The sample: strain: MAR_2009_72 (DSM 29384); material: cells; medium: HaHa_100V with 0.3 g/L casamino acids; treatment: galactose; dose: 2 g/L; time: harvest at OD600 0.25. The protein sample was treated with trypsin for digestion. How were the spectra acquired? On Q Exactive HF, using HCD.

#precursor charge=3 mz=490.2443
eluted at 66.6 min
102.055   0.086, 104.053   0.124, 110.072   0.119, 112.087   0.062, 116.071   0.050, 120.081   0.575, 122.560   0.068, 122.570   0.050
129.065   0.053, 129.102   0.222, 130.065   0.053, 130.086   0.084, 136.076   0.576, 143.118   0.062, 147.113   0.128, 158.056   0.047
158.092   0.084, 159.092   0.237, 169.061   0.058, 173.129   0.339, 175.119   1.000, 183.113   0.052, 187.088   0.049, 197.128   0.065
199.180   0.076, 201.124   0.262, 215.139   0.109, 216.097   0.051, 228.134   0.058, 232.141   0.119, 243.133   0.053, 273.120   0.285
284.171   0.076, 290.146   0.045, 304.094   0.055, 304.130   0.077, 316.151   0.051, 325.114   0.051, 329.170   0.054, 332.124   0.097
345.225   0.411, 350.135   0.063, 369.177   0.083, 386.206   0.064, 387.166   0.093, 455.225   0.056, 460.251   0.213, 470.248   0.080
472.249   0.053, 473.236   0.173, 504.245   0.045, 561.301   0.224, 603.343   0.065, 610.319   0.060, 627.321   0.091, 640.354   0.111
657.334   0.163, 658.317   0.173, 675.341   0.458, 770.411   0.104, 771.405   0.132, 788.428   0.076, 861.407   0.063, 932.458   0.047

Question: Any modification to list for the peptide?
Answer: The answer is no.

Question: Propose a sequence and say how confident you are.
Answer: {"EGYMSLLNTDLGR": "90%"}

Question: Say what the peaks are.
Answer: {"175.119": "y1", "136.076": "Y immonium", "675.341": "y6", "345.225": "y3", "173.129": "internal SL-28", "201.124": "internal SL", "561.301": "y5", "460.251": "y4", "658.317": "y6-17", "657.334": "y6-18", "771.405": "y7-17", "104.053": "M immonium", "232.141": "y2", "770.411": "y7-18", "332.124": "b3-18", "102.055": "a1", "158.092": "y1-17", "788.428": "y7", "386.206": "y7-17^2+", "350.135": "b3", "112.087": "R-17 immonium", "169.061": "b2-18", "228.134": "internal LN", "329.170": "y6-18^2+", "183.113": "internal SL-18", "216.097": "internal NT"}

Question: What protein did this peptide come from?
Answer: Xylose isomerase (xylA, A0ABY0U5Z1, Maribacter dokdonensis), residues 194 to 206.